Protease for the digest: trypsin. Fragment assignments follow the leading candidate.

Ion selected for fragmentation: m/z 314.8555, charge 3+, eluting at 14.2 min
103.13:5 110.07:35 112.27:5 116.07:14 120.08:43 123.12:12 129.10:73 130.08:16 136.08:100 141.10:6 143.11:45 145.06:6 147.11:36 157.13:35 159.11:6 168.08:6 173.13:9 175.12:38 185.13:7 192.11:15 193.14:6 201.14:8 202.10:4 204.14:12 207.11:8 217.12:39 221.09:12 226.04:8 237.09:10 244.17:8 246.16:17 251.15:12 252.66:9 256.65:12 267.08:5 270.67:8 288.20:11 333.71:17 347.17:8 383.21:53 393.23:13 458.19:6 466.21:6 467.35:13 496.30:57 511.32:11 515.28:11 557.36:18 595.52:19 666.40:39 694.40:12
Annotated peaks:
mz,ion
110.07,H immonium
136.08,Y immonium
175.12,y(1)
192.11,y(3)++
246.16,y(2)
333.71,y(6)++
383.21,y(3)
496.30,y(4)
666.40,y(6)
Candidate: LYGLIHAR - 0.99
PTMs: none
Chemical formula: C44H71N13O10
Precursor error: -0.0 ppm
Matched intensity: 38%
Bond coverage: 5 of 7
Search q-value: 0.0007